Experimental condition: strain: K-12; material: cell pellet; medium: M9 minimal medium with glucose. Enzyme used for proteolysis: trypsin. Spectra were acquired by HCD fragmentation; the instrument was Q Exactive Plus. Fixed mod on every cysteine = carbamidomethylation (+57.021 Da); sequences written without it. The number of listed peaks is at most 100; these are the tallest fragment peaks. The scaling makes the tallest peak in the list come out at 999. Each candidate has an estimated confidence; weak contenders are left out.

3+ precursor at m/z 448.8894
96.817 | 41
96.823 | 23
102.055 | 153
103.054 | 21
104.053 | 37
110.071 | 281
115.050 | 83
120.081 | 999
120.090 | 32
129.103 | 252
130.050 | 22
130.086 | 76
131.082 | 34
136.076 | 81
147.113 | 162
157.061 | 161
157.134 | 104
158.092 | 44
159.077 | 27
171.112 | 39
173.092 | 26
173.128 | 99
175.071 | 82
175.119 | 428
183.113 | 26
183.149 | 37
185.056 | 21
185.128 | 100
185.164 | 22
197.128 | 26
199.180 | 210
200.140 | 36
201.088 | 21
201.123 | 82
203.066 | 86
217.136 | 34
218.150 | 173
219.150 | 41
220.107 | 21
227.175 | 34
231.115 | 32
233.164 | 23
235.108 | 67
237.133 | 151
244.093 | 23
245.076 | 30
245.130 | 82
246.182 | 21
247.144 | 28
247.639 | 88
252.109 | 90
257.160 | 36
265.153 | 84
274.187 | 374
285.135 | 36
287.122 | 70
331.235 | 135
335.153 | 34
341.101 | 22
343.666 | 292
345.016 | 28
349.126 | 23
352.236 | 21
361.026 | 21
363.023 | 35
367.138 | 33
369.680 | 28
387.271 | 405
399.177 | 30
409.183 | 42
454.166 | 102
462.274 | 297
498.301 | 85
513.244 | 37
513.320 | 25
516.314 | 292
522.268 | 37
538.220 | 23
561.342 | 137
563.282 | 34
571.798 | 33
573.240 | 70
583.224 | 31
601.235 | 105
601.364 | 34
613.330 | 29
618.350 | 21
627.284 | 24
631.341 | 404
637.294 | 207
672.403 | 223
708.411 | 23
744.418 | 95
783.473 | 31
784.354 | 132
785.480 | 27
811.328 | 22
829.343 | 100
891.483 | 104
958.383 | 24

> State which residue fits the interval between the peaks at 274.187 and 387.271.
Gap: 113.084 | Match: leucine or isoleucine (L/I) | Residue mass: 113.084

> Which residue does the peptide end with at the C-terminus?
Arginine, i.e. R.

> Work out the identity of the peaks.
* 175.12 = y1 +R
* 274.19 = y2 +V
* 387.27 = y3 +L
* 516.31 = y4 +E
* 631.34 = y5 +D
* 744.42 = y6 +L
* 891.48 = y7 +F
* 571.80 = y9(2+) +NH
* 203.07 = b2 +SD
* 454.17 = b4 +NH
* 601.24 = b5 +F
* 829.34 = b7 +LD
* 958.38 = b8 +E
* 158.09 = y1-NH3
* 257.16 = y2-NH3
* 498.30 = y4-H2O
* 613.33 = y5-H2O
* 563.28 = y9-NH3(2+)
* 185.06 = b2-H2O
* 583.22 = b5-H2O
* 811.33 = b7-H2O
* 175.07 = a2
* 573.24 = a5
* 245.08 = internal DE
* 252.11 = internal NH
* 285.14 = internal HF
* 367.14 = internal DNH
* 399.18 = internal NHF
* 513.24 = internal HFLD
* 102.06 = immonium E
* 110.07 = immonium H
* 120.08 = immonium F

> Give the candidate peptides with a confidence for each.
1. SDNHFLDELVR - secure
Probable co-eluting peptide: VHGDIDFVMLAK [z=3] - y1 147.11, y2 218.15, b2 237.13, y3 331.24, b4 409.18, y4 462.27, b5 522.27, y5 561.34, b6 637.29, y6 708.41